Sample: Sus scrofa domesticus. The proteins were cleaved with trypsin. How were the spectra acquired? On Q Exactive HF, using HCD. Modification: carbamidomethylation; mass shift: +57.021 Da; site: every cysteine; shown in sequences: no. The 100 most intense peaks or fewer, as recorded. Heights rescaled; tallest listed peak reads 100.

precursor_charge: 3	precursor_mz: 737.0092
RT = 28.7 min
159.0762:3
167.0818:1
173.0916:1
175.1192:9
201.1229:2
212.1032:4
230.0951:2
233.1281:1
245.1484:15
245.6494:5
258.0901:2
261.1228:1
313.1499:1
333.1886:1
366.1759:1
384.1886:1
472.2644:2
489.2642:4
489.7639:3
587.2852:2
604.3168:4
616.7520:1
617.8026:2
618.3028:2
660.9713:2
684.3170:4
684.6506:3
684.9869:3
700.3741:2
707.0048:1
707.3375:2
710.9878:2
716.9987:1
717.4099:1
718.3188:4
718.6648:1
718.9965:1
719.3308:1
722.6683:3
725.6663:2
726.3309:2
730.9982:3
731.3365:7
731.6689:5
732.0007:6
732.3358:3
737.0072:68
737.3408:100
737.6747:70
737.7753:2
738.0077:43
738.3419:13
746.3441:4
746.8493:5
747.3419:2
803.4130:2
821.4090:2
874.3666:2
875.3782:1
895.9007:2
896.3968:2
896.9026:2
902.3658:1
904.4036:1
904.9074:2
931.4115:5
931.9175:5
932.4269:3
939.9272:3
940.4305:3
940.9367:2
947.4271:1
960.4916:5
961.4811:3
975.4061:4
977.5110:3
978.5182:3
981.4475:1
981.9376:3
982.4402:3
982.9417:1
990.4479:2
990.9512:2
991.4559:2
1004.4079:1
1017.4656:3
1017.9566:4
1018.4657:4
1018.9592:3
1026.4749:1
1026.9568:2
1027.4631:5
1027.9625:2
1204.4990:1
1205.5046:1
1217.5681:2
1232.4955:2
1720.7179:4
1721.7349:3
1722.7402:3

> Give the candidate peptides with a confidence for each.
GTATACRPCPCPYIDASRR (prob. 99%)

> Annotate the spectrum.
b2 at 159.08, internal TA at 173.09, y1 at 175.12, b3-18 at 212.10, internal PC-28 at 230.10, internal PY-28 at 233.13, y4^2 at 245.15, y4^2+i at 245.65, internal PC at 258.09, internal PY at 261.12, b4-18 at 313.15, b5-18 at 384.19, y4-17 at 472.26, y8^2 at 489.26, y8^2+i at 489.76, y5-17 at 587.29, y5 at 604.32, b11^2 at 616.75, y10^2 at 617.80, y10^2+i at 618.30, y17^3 at 684.32, y17^3+i at 684.65, y17^3+2i at 684.99, y6-17 at 700.37, y6 at 717.41, b7 at 718.32, parent-18^3 at 731.00, parent-17^3 at 731.34, parent-17^3+i at 731.67, parent-17^3+2i at 732.00, parent-17^3+3i at 732.34, parent^3 at 737.01, parent^3+i at 737.34, parent^3+2i at 737.67, parent^3+3i at 738.01, y12^2 at 746.34, y12^2+i at 746.85, y14-17^2 at 895.90, b16^2 at 896.40, b16^2+i at 896.90, y14^2 at 904.40, y14^2+i at 904.91, y15-17^2 at 931.41, y15-17^2+i at 931.92, y15-17^2+2i at 932.43, y15^2 at 939.93, y15^2+i at 940.43, y15^2+2i at 940.94, y8-17 at 960.49, b9 at 975.41, y8 at 977.51, y8+i at 978.52, y16-18^2 at 981.45, y16-17^2 at 981.94, y16-17^2+i at 982.44, y16-17^2+2i at 982.94, y16^2 at 990.45, y16^2+i at 990.95, y16^2+2i at 991.46, y17-17^2 at 1017.47, b18^2 at 1017.96, b18^2+i at 1018.47, b18^2+2i at 1018.96, a11 at 1204.50, a11+i at 1205.50, y10-17 at 1217.57, b11 at 1232.50, b15 at 1720.72, b15+i at 1721.73, b15+2i at 1722.74